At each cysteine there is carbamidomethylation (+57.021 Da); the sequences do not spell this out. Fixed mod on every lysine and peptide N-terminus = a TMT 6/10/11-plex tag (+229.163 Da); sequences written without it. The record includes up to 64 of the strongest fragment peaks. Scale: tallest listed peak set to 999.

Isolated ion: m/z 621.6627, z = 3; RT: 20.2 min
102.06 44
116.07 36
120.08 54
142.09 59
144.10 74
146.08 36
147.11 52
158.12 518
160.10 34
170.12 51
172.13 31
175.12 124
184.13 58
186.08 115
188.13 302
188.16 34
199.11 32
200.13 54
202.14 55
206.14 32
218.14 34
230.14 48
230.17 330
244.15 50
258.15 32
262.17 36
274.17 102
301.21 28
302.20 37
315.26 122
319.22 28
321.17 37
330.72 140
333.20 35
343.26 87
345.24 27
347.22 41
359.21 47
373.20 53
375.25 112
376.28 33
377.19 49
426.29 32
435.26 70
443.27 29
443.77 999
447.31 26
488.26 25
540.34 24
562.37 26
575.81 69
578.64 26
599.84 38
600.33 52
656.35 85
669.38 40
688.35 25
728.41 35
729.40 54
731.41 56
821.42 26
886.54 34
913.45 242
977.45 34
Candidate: IM(ox)NEEDPEKQR [0.75]
Observed mass: 1861.966 Da
Peak labels: 443.77 y(5)^2+ | 230.17 intact tag | 913.45 b(6)-64 | 330.72 y(3)^2+ | 175.12 y(1) | 315.26 a(1) | 343.26 b(1) | 435.26 y(5)-17^2+ | 600.33 p-64^3+ | 102.06 imm E | 669.38 b(4)-64 | 977.45 b(6) | 886.54 y(5) | 426.29 b(2)-64 | 540.34 b(3)-64

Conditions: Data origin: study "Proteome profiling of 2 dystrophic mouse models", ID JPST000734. Biological source: Mus musculus. The sample: strain: C57BL/6 background; material: tibialis anterior muscle; health: mixed: healthy and Duchenne muscular dystrophy models; time: 80 weeks of age; multiplexed genotypes: wild type, mdx, mdx52 (3 mice each); fraction: IEF fraction 45. Proteins were cut into peptides with trypsin. Instrument: Q Exactive; fragmentation: HCD.